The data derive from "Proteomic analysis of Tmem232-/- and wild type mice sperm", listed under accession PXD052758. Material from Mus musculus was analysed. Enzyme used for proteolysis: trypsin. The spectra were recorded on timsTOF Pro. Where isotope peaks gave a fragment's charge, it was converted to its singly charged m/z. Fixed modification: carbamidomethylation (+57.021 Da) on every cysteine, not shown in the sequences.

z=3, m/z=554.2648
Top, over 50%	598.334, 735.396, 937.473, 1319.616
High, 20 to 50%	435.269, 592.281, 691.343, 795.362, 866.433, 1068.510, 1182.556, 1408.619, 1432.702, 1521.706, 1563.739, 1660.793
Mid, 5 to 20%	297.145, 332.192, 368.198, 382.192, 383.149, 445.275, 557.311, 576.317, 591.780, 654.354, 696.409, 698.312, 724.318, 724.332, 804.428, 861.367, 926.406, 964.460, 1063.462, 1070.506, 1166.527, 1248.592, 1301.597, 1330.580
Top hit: PMIHNMAMHYLFR
ID confidence: very strong, 99%
Close rivals: none found
Mods: none
Molecular formula: C75H113N21O16S3
Theoretical neutral mass: 1659.7836 Da
Error: -6.7 ppm
Bond coverage: 10 of 12
Protein match: Alpha-1-antitrypsin 1-6 (Serpina1f, Q9DCQ7)
Measured neutral mass: 1659.773 Da
Order not fixed by the main ion series: L11-R13
Fragment assignments: {"435.269": "y3", "598.334": "y4", "735.396": "y5", "368.198": "y5²⁺", "866.433": "y6", "937.473": "y7", "1068.510": "y8", "1182.556": "y9", "591.780": "y9²⁺", "1319.616": "y10", "1432.702": "y11", "1563.739": "y12", "297.145": "b5²⁺", "724.332": "b6", "795.362": "b7", "926.406": "b8", "1063.462": "b9", "1660.793": "precursor", "382.192": "internal-MIH", "383.149": "internal-HNM"}